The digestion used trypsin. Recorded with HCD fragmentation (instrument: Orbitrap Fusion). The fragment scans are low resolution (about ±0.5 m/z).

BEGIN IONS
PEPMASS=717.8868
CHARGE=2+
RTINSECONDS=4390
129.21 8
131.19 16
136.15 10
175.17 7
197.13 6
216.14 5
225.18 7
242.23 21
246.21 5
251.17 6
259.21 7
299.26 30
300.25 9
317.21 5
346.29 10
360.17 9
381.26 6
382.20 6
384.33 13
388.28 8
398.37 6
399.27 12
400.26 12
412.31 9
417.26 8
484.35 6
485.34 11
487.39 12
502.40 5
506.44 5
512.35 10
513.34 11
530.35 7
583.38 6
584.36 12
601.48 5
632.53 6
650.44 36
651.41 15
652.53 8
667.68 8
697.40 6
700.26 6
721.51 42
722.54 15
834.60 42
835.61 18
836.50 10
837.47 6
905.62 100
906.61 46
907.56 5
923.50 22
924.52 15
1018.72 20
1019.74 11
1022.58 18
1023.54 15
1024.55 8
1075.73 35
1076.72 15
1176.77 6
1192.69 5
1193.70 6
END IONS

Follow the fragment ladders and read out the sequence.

Precursor neutral mass is 1433.759 Da (m/z 717.8868, charge state 2+).

y ions, from the C-terminus, starting at water plus a proton (19.018):
y1 175.17: +156.15 = R
y2 246.21: +71.04 = A
y3 317.21: +71.00 = A
y4 388.28: +71.07 = A
y5 487.39: +99.11 = V
y6 650.44: +163.05 = Y
y7 721.51: +71.07 = A
y8 834.60: +113.09 = L/I
y9 905.62: +71.02 = A
y10 1018.72: +113.10 = L/I
y11 1075.73: +57.01 = G
y12 1176.77: +101.04 = T
Last y ion to whole peptide (MH+): 258.00 = possibly E + E

b series (read from the N-terminus; start 1.007, a proton):
b? 259.21: +258.20 = possibly E + E
b? 360.17: +100.96 = T
b? 417.26: +57.09 = G
b? 530.35: +113.09 = L/I
b? 601.48: +71.13 = A

That gives [gap 258.20]TGLALAYVAAAR; these steps do not settle the rest. Leu and Ile weigh the same, so both are written L.

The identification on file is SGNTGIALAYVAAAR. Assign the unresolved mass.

258.20 = SGN (calculated 258.096)
Calculated mass 1433.763 Da; observed 1433.759 Da.

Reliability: 0.99
Peak assignments:
- y9+, 905.62
- y9+ isotope, 906.61
- y8+, 834.60
- y7+, 721.51
- y6+, 650.44
- y11+, 1075.73
- y3-H2O+, 299.26
- b3-NH3+, 242.23
- y10+, 1018.72
- y8+ isotope, 835.61
- y11+ isotope, 1076.72
- y6+ isotope, 651.41
- y7+ isotope, 722.54
- y5+, 487.39
- b5-NH3+, 400.26
- b7-NH3+, 584.36
- b5-H2O+, 399.27
- y10+ isotope, 1019.74
- b6-NH3+, 513.34
- Imm-Y, 136.15
- b6-H2O+, 512.35
- b4+, 360.17
- y4+, 388.28
- b5+, 417.26
- b6+, 530.35
- b3+, 259.21
- y1+, 175.17
- y12+, 1176.77
- b7-H2O+, 583.38
- b8-NH3+, 697.40
- y6-H2O+, 632.53
- a6+, 502.40
- y3+, 317.21
- b7+, 601.48
- y2+, 246.21